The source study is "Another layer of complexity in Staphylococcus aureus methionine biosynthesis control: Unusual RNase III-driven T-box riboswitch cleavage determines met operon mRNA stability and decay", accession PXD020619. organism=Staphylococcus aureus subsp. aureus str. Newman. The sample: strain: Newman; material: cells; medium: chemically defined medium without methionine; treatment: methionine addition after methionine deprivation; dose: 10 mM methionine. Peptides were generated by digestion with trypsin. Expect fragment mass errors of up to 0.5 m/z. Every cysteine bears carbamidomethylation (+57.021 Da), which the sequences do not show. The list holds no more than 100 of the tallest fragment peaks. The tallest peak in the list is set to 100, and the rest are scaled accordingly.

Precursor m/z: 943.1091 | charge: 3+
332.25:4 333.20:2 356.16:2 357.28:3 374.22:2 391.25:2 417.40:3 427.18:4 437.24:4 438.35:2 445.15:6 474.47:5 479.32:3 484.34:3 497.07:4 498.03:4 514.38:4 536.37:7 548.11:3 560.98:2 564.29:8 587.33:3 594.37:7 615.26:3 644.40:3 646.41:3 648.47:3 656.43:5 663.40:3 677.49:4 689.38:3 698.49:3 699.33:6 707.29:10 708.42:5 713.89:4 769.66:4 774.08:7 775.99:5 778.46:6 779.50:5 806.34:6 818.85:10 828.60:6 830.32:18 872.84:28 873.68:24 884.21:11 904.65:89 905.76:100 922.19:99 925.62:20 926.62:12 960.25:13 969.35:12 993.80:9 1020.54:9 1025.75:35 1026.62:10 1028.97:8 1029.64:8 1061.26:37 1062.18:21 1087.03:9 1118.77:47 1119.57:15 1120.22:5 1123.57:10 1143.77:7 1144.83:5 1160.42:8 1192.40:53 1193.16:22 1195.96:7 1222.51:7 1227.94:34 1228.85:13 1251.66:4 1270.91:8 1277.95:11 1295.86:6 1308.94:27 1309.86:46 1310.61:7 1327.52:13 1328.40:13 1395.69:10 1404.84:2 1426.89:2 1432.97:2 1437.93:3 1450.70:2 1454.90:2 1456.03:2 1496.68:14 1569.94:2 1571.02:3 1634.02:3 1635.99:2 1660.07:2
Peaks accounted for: 564.29 y4, 677.49 y5 +I, 806.34 y6 +E, 656.43 y10++, 713.89 y11++ +D, 904.65 y14++ +PHF, 969.35 y15++ +E, 1025.75 y16++ +L, 1061.26 y17++ +A, 1118.77 y18++ +D, 1192.40 y19++ +F, 1227.94 y20++ +A, 818.85 y20+++, 1308.94 y21++ +Y, 905.76 y22+++ +P, 374.22 b3 +LPY, 445.15 b4 +A, 707.29 b6 +FD, 1020.54 b9 +ALE, 1327.52 b22++, 356.16 b3-H2O, 689.38 b6-H2O, 1123.57 b19-H2O++, 708.42 b6 iso1
Candidates:
1) LPYAFDALEPHFDKETM(ox)EIHHDR [probable, 95%]
PTMs: oxidation on M17 | Chemical formula: C127H183N33O39S | Precursor error: -0.6 ppm | Matched intensity: 45% | Cleavages seen: 15 of 22 | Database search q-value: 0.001 | From protein: Superoxide dismutase [Mn/Fe] 1 (sodA, P0A0J1) | Order taken from the database: P10-F12, K14-M17, H20-D22